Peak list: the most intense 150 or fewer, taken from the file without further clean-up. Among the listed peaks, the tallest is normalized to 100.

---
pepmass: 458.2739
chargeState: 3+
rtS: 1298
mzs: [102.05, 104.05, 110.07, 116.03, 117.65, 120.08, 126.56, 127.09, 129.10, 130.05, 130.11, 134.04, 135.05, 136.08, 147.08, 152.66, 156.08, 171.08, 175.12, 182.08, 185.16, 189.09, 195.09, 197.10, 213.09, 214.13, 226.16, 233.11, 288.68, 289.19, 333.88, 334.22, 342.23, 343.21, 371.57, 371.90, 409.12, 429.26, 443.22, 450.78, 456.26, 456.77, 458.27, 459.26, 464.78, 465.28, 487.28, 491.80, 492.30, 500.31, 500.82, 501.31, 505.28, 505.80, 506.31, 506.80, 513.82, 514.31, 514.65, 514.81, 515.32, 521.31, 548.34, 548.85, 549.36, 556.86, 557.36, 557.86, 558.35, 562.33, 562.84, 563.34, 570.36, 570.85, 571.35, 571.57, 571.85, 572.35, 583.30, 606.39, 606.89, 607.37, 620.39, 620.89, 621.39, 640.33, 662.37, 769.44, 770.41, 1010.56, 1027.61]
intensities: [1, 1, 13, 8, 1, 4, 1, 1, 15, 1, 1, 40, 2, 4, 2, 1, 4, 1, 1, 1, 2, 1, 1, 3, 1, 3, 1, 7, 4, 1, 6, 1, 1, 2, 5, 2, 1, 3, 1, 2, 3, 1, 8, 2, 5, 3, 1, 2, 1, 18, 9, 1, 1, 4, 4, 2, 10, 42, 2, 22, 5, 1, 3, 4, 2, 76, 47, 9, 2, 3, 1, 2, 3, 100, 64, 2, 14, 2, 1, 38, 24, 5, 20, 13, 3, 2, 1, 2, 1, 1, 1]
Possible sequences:
  GRKYVPRAVLVD: almost certain
PTMs: none
Elemental formula: C62H105N19O16
Monoisotopic mass: 1371.7987 Da
Share of listed intensity explained: 53%
Backbone bonds with an ion: 7 of 11
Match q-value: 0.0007
Protein: Tubulin beta-1 chain (TUBB1, Q9H4B7)
Protein positions: 56-67
Taxon: Homo sapiens
Neutral mass: 1371.800 Da
Interpreted peaks:
134.04 y1 +D
233.11 y2 +V
214.13 b2 +GR
342.23 b3 +K
429.26 b7(2+)
464.78 b8(2+) +A
1027.61 b9 +V
514.31 b9(2+)
570.85 b10(2+) +L
620.39 b11(2+) +V
116.03 y1-H2O
197.10 b2-NH3
487.28 b4-H2O
456.26 b8-NH3(2+)
505.80 b9-NH3(2+)
562.33 b10-NH3(2+)
458.27 precursor(3+)
136.08 immonium Y
135.05 y1 13C
456.77 b8-NH3(2+) 13C
465.28 b8(2+) 13C
506.31 b9-NH3(2+) 13C
506.80 b9-NH3(2+) 13C2
514.81 b9(2+) 13C
515.32 b9(2+) 13C2
562.84 b10-NH3(2+) 13C
571.35 b10(2+) 13C
571.85 b10(2+) 13C2
572.35 b10(2+) 13C3
620.89 b11(2+) 13C
621.39 b11(2+) 13C2

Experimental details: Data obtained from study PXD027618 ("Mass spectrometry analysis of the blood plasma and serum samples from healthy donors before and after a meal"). Sample: Homo sapiens. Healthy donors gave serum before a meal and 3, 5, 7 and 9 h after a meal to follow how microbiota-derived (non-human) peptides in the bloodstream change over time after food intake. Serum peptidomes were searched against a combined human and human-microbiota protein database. Sample details: material: blood serum; clinical group: healthy; extract: endogenous peptides (below 10 kDa ultrafiltrate, C18 desalted). Enzyme field: none; sample not digested. Tandem mass spectra were obtained on Q Exactive HF.